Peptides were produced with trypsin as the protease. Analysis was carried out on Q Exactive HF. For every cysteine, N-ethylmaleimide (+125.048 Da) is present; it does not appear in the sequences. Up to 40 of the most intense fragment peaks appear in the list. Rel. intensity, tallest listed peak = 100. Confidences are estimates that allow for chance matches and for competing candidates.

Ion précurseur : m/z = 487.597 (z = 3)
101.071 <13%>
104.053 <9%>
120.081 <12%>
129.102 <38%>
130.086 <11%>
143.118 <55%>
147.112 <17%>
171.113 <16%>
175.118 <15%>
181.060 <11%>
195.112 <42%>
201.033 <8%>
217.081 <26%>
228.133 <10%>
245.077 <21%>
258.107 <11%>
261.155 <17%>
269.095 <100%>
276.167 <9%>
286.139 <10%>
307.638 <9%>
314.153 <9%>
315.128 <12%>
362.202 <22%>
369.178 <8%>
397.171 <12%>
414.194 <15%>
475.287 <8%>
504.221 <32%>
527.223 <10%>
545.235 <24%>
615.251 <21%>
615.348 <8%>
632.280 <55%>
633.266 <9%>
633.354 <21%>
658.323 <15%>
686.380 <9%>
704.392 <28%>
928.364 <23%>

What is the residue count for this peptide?
The peptide is 14 residues long.

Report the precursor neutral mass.
The neutral mass is 1459.769 Da, from (m/z − 1.00728) × 3.

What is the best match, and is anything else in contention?
QADVMIVAGTLTNK
Chance of being right: 99%

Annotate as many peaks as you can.
129.10 (y1-H2O); 704.39 (y7); 545.24 (b5); 362.20 (y3); 633.35 (y6); 147.11 (y1); 261.16 (y2); 414.19 (b4); 658.32 (b6); 101.07 (a1); 315.13 (b3); 397.17 (b4-NH3); 130.09 (y1-NH3); 286.14 (ADV internal); 527.22 (b5-H2O); 228.13 (VAG internal); 686.38 (y7-H2O); 104.05 (imm. M); 615.35 (y6-H2O); 475.29 (y4)

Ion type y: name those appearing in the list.
y1, y2, y3, y4, y6 and y7.

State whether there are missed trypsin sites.
None.